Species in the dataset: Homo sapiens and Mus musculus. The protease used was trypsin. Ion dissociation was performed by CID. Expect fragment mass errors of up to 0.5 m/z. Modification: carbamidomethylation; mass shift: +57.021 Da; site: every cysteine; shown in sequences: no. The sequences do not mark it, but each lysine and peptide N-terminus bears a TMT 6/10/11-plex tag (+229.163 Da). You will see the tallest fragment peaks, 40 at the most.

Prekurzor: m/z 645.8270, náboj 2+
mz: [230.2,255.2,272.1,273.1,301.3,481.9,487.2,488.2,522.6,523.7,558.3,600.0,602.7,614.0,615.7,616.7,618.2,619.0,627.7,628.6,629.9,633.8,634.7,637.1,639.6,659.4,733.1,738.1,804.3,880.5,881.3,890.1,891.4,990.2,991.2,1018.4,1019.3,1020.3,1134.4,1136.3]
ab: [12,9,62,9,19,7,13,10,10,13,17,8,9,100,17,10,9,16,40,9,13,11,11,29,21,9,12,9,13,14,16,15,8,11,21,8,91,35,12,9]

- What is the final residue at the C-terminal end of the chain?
  Residue: arginine (R).

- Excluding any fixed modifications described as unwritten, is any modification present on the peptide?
  No, nothing to report.

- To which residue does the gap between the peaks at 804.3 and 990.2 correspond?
  The observed gap, 185.9, agrees with the residue mass of tryptophan (W), 186.1.

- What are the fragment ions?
  272.1 y2, 301.3 b1, 487.2 b2, 558.3 b3, 733.1 y7, 804.3 y8, 990.2 y9, 1019.3 b8, 1020.3 b8 iso1

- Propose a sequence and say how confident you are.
  AWAGSMGEPR (0.99)